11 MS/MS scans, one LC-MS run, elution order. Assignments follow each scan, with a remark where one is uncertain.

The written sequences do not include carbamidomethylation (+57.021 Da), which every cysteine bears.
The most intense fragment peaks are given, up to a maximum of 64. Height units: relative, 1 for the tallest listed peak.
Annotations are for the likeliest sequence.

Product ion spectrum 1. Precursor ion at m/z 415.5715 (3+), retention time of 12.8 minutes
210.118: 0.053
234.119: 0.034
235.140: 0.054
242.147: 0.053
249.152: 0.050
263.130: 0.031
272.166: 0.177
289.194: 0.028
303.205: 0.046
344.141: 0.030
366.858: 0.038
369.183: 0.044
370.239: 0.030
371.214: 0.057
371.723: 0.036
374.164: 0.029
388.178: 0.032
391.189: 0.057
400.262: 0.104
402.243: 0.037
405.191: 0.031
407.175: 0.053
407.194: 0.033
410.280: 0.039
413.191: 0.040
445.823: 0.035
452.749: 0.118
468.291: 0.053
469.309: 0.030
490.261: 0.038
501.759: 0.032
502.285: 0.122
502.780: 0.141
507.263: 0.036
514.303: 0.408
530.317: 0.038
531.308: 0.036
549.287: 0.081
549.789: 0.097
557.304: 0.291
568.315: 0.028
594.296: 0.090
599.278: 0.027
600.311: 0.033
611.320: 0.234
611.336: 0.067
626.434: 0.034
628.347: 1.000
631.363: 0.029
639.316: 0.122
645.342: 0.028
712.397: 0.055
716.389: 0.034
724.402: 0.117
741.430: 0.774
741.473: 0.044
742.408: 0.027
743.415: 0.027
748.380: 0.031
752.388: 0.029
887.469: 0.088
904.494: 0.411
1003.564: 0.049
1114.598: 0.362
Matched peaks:
y2: 272.166
y3: 400.262
y4: 514.303
y5: 628.347
y6: 741.430
y6++: 371.214
y7: 904.494
y7++: 452.749
y8: 1003.564
y8++: 502.285
b2: 242.147
y5-NH3: 611.320
y6-NH3: 724.402
y7-NH3: 887.469
y9-NH3: 1114.598
internal VYIN: 490.261
Rank 1: IQVYINNKPR
Assignment confidence: almost certain

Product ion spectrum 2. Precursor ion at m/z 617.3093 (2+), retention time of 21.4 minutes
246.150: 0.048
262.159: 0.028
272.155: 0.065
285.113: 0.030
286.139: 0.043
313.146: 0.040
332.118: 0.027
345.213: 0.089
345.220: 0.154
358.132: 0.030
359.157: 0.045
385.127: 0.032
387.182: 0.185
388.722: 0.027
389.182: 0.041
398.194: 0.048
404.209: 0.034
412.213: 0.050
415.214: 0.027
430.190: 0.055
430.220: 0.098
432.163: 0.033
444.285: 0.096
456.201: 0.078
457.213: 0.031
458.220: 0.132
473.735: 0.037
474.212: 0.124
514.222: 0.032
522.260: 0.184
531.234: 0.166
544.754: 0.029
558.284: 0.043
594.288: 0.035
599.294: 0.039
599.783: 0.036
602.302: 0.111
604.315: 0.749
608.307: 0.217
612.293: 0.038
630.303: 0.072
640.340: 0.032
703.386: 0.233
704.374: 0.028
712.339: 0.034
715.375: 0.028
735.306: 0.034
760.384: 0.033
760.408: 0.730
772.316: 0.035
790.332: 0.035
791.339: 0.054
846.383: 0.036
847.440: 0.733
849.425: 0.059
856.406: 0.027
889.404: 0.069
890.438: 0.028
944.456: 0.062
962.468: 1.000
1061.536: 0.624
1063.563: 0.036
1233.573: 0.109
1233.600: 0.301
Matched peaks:
y2: 246.150
y3: 345.220
y4: 444.285
y5: 604.315
y6: 703.386
y7: 760.408
y8: 847.440
y9: 962.468
y10: 1061.536
b3: 272.155
b4: 387.182
b5: 474.212
b6: 531.234
b7: 630.303
b8: 790.332
b9: 889.404
y8-H2O++: 415.214
y9-H2O: 944.456
y10-H2O++: 522.260
y11-NH3++: 558.284
b5-H2O: 456.201
b7-H2O: 612.293
b8-H2O: 772.316
precursor-H2O++: 608.307
internal AVD: 286.139
Rank 1: TAVDSGVCVVAR
Assignment confidence: almost certain

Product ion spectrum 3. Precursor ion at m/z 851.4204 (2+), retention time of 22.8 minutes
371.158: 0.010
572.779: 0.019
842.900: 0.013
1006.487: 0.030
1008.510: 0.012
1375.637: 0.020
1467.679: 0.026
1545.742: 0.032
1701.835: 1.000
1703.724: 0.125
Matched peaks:
y10: 1006.487
y13: 1375.637
y15: 1545.742
b15-NH3: 1467.679
precursor-NH3++: 842.900
precursor: 1701.835
Rank 1: GVGIMTHCNAGTLATAK
Assignment confidence: about even

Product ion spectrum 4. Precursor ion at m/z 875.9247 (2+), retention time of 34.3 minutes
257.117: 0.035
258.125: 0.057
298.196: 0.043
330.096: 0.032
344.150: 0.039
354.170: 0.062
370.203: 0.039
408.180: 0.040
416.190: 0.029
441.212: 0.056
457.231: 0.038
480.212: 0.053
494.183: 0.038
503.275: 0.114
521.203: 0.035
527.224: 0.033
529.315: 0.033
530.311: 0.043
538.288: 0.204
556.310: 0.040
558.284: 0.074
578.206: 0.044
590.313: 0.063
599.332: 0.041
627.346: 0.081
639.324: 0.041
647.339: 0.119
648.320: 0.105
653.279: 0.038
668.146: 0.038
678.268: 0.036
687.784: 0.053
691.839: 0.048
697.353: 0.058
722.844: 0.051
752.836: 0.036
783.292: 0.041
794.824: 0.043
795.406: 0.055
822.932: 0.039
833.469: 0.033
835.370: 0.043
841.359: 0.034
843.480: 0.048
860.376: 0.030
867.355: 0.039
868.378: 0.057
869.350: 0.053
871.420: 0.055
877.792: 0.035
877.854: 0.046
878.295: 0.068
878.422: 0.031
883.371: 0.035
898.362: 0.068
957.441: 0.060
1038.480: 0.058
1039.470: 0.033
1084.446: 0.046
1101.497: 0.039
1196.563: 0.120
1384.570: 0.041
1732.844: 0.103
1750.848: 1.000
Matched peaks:
y5: 503.275
y6: 590.313
y7: 647.339
b4: 370.203
b6: 556.310
b7: 627.346
b6-H2O: 538.288
b8-NH3: 697.353
precursor: 1750.848
Rank 1: GQALSVASDQFGSPTSAK
Assignment confidence: highly likely

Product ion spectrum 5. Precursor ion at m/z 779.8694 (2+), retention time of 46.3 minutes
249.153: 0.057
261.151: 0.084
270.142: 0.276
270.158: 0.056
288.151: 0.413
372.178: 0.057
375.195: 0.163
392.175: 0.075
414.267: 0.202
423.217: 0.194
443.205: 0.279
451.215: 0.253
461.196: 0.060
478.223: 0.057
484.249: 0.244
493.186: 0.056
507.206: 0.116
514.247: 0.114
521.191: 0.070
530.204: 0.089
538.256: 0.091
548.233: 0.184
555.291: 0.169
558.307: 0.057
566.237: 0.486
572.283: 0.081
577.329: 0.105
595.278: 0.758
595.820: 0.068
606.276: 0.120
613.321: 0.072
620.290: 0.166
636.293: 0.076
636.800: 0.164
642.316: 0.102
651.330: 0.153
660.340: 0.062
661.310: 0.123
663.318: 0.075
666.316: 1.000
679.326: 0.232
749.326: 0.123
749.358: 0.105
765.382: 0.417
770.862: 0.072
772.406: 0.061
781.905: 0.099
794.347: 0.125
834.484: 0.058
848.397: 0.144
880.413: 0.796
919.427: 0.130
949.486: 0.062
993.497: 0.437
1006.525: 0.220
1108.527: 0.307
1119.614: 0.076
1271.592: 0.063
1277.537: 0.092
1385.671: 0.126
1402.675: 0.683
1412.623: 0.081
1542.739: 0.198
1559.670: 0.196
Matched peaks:
y2: 261.151
y3: 375.195
y4: 538.256
y5: 595.278
y6: 666.316
y7: 765.382
y8: 880.413
y9: 993.497
y10: 1108.527
y11: 1271.592
y11++: 636.293
b3: 288.151
b4: 451.215
b5: 566.237
b6: 679.326
b7: 794.347
b13: 1412.623
b3-H2O: 270.142
b5-H2O: 548.233
b6-H2O: 661.310
a4: 423.217
a6: 651.330
precursor-H2O++: 770.862
internal YDID: 507.206
Rank 1: SSLYDIDVAGYNNK
Assignment confidence: almost certain

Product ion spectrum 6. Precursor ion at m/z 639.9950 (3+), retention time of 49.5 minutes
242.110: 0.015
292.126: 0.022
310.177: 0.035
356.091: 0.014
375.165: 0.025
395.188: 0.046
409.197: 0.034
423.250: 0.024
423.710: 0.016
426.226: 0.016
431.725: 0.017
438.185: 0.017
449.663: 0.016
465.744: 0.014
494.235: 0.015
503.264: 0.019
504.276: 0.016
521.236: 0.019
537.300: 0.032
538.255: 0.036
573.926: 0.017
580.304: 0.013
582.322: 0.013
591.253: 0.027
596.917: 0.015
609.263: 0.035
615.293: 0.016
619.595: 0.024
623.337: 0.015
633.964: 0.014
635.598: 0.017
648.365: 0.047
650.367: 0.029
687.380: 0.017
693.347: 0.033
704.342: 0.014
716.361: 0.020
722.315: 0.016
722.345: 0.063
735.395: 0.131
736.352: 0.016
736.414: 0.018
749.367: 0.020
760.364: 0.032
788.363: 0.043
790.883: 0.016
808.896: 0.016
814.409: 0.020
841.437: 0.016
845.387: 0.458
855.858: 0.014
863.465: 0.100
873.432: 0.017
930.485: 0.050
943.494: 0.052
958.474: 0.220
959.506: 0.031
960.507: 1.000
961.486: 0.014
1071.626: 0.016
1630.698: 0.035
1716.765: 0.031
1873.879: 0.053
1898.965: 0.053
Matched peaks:
y2: 310.177
y3: 423.250
y5: 648.365
y6: 735.395
y7: 863.465
y8: 960.507
y9++: 537.300
y15++: 841.437
b7: 788.363
b8: 845.387
b9: 958.474
y8-NH3: 943.494
internal PGS: 242.110
internal GSF: 292.126
internal PQSPQ: 538.255
internal PGSFYG: 609.263
Rank 1: VHPGSFYGLPQSPQLYK
Assignment confidence: almost certain

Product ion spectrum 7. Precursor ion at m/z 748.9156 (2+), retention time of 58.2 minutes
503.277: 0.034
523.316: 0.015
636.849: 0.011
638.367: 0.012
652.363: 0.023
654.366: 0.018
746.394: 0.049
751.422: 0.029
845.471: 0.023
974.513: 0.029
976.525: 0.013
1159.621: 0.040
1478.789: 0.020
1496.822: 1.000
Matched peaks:
y4: 503.277
y7: 746.394
y8: 845.471
y9: 974.513
y11: 1159.621
y12++: 636.849
b5: 523.316
b6: 652.363
b7: 751.422
b10-H2O: 976.525
precursor: 1496.822
Rank 1: [Gln->pyro-Glu]-QLLGKEVTAALNEK
Assignment confidence: highly likely

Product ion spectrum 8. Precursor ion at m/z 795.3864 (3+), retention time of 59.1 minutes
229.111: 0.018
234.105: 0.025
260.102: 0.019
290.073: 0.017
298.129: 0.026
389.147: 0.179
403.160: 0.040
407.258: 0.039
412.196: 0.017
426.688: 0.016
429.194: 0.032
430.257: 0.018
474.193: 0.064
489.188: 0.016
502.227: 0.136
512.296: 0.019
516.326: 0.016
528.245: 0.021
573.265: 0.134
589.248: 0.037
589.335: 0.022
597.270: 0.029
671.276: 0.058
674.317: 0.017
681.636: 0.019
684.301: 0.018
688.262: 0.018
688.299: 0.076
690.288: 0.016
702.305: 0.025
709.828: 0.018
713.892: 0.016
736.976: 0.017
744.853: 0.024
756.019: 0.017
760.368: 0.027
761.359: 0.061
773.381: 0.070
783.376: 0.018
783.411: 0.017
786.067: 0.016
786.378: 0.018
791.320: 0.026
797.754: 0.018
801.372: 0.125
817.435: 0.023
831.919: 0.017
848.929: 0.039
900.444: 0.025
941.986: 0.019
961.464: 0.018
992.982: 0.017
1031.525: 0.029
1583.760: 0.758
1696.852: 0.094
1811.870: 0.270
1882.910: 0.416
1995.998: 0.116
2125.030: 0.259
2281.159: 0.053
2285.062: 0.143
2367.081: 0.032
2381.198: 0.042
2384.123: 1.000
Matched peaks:
y5: 589.335
y10++: 589.248
y14: 1583.760
y15: 1696.852
y15++: 848.929
y16: 1811.870
y17: 1882.910
y18: 1995.998
y19: 2125.030
y20: 2285.062
b2: 260.102
b3: 389.147
b4: 502.227
b5: 573.265
b6: 688.299
b7: 801.372
b7-H2O: 783.376
a7: 773.381
precursor: 2384.123
internal CEL: 403.160
internal ELAD: 429.194
Rank 1: VCELADIPPVLHM[Oxidation]GSCVDISR
Assignment confidence: highly likely

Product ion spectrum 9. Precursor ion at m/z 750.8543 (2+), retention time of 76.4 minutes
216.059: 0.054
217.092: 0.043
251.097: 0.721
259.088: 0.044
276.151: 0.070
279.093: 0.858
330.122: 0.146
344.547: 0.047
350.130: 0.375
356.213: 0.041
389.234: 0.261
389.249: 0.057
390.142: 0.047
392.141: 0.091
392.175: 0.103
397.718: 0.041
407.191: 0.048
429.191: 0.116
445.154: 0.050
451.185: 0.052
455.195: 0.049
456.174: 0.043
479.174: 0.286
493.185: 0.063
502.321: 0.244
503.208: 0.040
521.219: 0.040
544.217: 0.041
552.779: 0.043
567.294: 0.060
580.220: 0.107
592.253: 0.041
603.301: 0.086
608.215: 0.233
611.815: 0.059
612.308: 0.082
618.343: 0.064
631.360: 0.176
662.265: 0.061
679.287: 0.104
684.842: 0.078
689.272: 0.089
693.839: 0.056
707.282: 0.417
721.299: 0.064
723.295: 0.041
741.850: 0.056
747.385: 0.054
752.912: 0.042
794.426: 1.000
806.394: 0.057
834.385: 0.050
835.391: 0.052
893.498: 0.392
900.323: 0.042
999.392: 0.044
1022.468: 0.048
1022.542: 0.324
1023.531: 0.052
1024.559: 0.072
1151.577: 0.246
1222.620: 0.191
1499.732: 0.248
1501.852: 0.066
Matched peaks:
y2: 276.151
y3: 389.234
y4: 502.321
y5: 631.360
y6: 794.426
y6++: 397.718
y7: 893.498
y8: 1022.542
y9: 1151.577
y10: 1222.620
y10++: 611.815
b2: 279.093
b3: 350.130
b4: 479.174
b5: 608.215
b6: 707.282
b8: 999.392
y9-H2O++: 567.294
y10-NH3++: 603.301
y11-NH3++: 684.842
b6-H2O: 689.272
a2: 251.097
a5: 580.220
a6: 679.287
precursor-H2O++: 741.850
internal EIL: 356.213
internal EEVY: 521.219
Rank 1: DYAEEVYEILEK
Assignment confidence: almost certain

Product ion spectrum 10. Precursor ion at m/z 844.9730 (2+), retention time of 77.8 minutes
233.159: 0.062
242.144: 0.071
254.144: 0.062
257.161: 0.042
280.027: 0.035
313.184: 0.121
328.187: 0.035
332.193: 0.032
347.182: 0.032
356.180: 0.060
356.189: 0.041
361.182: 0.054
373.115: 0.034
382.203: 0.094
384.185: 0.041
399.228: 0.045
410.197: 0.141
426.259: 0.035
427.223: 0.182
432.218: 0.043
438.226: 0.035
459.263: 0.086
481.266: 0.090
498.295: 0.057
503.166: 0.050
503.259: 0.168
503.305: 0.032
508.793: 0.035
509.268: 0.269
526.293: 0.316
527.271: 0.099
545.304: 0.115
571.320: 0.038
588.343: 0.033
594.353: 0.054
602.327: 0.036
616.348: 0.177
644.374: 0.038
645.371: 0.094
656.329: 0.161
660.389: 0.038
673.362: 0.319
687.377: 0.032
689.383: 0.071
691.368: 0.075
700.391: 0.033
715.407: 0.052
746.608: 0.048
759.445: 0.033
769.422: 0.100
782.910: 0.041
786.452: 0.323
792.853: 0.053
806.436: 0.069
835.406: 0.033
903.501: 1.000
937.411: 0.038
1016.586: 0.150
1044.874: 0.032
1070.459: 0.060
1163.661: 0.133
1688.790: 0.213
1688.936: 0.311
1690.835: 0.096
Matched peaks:
y5: 459.263
y8: 806.436
y9: 903.501
y10: 1016.586
y10++: 508.793
y11: 1163.661
b3: 242.144
b4: 313.184
b5: 427.223
b6: 526.293
b7: 673.362
b8: 786.452
y14-H2O++: 715.407
b5-NH3: 410.197
b6-NH3: 509.268
b7-NH3: 656.329
b8-NH3: 769.422
a6: 498.295
precursor: 1688.936
internal VAAN: 356.189
internal NVF: 361.182
internal ANVF: 432.218
Rank 1: AVAANVFIPFTVGGGIR
Assignment confidence: highly likely

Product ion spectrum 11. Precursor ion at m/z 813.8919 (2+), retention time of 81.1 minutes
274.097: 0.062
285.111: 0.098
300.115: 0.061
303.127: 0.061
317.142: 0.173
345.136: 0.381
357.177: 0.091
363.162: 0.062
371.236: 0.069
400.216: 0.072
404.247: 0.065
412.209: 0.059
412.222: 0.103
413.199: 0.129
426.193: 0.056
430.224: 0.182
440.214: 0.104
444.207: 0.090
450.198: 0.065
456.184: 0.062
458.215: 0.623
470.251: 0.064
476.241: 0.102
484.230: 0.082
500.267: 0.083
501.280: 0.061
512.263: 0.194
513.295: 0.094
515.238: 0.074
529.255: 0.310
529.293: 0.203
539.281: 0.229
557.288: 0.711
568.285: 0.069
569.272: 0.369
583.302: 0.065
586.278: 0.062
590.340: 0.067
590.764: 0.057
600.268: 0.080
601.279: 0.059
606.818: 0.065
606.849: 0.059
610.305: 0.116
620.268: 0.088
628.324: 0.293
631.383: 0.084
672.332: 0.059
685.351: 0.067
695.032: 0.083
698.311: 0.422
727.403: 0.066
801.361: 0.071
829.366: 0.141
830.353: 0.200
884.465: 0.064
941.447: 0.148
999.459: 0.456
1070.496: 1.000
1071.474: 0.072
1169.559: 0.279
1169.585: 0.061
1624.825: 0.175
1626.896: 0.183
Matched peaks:
y4: 569.272
y5: 698.311
y6: 829.366
y8: 999.459
y9: 1070.496
y10: 1169.559
b3: 274.097
b4: 345.136
b5: 458.215
b6: 557.288
b7: 628.324
b8: 685.351
b5-H2O: 440.214
b6-H2O: 539.281
b7-H2O: 610.305
a4: 317.142
a5: 430.224
a6: 529.293
Rank 1: GTDALVAGIMEYMQK
Assignment confidence: almost certain

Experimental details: Proteins were digested with trypsin.